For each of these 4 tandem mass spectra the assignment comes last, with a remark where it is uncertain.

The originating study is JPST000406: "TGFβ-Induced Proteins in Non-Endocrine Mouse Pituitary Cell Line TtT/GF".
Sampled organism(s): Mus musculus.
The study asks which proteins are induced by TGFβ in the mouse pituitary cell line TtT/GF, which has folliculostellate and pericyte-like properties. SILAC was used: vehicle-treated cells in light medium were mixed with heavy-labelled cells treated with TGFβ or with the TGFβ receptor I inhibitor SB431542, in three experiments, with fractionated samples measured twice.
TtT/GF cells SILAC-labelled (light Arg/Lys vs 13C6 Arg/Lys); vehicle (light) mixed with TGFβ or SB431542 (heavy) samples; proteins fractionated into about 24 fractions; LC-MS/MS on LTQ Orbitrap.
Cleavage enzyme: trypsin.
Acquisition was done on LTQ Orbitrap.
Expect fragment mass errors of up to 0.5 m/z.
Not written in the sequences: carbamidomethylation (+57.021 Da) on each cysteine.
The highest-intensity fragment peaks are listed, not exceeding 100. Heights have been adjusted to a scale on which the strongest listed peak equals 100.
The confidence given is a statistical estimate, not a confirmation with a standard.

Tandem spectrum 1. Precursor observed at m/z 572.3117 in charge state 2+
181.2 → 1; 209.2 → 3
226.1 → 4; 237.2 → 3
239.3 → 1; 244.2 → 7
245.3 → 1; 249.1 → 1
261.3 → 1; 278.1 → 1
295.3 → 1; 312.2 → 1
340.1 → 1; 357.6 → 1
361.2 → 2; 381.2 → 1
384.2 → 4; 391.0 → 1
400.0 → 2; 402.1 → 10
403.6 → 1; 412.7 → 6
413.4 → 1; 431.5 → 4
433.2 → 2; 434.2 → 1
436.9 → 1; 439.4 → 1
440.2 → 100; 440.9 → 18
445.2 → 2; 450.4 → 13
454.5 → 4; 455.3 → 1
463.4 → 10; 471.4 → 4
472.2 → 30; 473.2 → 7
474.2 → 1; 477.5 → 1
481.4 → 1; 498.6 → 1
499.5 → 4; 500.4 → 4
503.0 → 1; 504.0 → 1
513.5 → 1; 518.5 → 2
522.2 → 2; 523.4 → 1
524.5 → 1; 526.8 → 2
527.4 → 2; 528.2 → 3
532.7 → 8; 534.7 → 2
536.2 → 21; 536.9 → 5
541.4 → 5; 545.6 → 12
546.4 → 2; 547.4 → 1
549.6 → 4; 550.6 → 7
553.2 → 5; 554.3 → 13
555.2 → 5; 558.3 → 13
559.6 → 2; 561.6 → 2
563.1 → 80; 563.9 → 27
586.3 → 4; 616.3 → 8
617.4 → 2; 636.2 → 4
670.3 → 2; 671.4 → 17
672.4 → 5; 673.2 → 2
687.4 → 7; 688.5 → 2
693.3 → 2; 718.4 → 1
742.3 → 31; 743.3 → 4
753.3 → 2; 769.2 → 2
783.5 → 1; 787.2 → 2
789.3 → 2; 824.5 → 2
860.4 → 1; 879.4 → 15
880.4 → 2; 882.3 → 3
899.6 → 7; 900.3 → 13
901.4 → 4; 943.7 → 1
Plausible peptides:
- TYHALSNLPK (90%)
PTMs: none | Precursor mass error: +0.4 ppm | Residues whose order the peaks leave open: T1-Y2, N7-L8, P9-K10
Ion assignments: 440.2 is y8++, 563.1 is p-H2O++, 742.3 is y7, 671.4 is y6, 879.4 is y8, 558.3 is y5, 900.3 is b8, 402.1 is b3, 244.2 is y2, 672.4 is y6 13C, 743.3 is y7 13C, 586.3 is b5, 384.2 is b3-H2O, 226.1 is y2-H2O, 901.4 is b8 13C, 471.4 is y4, 882.3 is b8-H2O, 445.2 is a4, 880.4 is y8 13C

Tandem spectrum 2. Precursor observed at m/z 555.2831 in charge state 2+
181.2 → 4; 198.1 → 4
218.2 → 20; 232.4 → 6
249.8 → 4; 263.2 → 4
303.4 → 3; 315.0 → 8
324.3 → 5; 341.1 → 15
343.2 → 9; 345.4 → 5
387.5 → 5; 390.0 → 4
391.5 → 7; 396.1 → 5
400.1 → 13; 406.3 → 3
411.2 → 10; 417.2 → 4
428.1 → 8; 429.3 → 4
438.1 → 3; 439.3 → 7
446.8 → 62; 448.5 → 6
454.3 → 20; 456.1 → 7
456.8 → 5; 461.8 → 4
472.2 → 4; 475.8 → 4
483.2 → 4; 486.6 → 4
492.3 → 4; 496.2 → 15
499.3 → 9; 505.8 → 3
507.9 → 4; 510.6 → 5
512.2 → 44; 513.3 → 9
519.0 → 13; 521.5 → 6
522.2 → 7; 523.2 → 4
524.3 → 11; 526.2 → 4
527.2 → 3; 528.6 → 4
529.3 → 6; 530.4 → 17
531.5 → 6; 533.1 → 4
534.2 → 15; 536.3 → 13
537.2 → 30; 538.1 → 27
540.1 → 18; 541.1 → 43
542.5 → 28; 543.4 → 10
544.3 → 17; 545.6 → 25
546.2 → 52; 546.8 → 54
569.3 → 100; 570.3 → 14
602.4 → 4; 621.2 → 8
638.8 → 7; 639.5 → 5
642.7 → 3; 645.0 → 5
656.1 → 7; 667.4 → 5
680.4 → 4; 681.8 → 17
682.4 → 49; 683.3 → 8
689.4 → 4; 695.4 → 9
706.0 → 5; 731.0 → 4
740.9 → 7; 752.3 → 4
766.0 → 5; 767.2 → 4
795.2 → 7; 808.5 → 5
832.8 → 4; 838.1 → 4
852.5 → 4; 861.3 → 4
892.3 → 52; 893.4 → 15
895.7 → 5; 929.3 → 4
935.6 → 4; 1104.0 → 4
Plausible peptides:
- CGPLIDLCR(+6) (99%)
PTMs: a heavy SILAC label on R9 | Precursor mass error: +4.7 ppm | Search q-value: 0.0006 | Protein match: Threonine--tRNA ligase 1, cytoplasmic (Tars1, Q9D0R2) | Residues whose order the peaks leave open: C1-G2
Ion assignments: 569.3 is y4, 446.8 is y7++, 546.2 is p-H2O++, 892.3 is y7, 682.4 is y5, 541.1 is b5, 454.3 is y3, 218.2 is b2, 341.1 is y2, 893.4 is y7 13C, 570.3 is y4 13C, 683.3 is y5 13C, 315.0 is b3, 428.1 is b4, 929.3 is b8, 181.2 is y1

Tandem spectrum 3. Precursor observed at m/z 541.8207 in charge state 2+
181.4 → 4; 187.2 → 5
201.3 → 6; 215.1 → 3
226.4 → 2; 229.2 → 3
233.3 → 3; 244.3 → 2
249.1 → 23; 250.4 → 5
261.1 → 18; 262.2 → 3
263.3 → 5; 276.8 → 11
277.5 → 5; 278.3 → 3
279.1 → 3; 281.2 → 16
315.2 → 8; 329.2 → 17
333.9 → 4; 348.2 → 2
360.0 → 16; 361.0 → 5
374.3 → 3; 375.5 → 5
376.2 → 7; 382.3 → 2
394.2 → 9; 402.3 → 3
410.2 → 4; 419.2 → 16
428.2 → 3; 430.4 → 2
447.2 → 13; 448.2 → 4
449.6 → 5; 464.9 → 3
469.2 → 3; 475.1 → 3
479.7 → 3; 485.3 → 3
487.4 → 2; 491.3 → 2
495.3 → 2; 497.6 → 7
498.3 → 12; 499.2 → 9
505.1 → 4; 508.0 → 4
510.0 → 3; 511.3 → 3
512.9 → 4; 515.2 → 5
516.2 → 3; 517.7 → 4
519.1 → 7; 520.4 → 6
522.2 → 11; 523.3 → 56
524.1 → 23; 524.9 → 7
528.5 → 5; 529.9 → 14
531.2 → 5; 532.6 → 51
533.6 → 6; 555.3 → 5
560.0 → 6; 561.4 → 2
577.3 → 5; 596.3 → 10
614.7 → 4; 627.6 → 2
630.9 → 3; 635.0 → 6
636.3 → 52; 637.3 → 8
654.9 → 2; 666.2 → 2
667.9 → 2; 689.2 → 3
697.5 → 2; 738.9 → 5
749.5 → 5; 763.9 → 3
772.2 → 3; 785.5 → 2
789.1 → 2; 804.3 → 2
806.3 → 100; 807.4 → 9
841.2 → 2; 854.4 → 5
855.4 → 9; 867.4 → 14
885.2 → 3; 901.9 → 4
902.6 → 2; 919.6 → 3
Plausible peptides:
- YLGLLENVR(+6) (99%)
PTMs: a heavy SILAC label on R9 | Precursor mass error: +3.8 ppm | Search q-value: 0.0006 | Residues whose order the peaks leave open: Y1-L2, G3-L4, N7-R9
Ion assignments: 806.3 is y7, 523.3 is y4, 636.3 is y5, 532.6 is p-H2O++, 249.1 is a2, 524.1 is y4 13C, 419.2 is a4, 447.2 is b4, 807.4 is y7 13C, 394.2 is y3, 637.3 is y5 13C, 448.2 is b4 13C, 689.2 is b6

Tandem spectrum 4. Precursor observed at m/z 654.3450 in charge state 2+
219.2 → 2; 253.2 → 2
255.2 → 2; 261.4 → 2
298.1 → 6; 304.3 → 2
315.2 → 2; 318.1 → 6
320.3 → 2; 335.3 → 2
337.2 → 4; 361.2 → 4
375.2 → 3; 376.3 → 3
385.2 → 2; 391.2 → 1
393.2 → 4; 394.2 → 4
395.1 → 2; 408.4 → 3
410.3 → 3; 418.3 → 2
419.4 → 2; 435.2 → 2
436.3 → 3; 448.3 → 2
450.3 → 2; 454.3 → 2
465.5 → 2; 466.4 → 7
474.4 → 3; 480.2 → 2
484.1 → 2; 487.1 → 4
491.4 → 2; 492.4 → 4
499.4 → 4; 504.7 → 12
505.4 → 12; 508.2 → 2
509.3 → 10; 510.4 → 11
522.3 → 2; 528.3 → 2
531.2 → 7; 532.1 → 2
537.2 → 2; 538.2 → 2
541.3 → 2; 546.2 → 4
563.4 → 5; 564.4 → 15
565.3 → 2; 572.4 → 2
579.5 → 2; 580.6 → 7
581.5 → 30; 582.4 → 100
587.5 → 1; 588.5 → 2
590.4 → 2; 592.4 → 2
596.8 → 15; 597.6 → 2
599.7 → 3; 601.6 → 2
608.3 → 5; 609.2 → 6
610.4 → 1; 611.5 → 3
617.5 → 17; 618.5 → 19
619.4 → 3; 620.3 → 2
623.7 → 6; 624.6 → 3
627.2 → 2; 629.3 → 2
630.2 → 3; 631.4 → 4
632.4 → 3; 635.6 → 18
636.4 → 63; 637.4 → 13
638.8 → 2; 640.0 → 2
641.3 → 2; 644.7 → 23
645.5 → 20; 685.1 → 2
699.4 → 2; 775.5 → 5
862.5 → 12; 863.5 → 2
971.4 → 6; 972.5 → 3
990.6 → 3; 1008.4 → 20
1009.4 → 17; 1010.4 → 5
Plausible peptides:
- DMAQSIYR(+6)PSK(+6) (80%)
Ion assignments: 596.8 is y10++, 862.5 is y7, 971.4 is b8, 318.1 is b3, 775.5 is y6, 499.4 is y4, 337.2 is y3, 990.6 is y8, 320.3 is y3-NH3, 219.2 is a2, 863.5 is y7 13C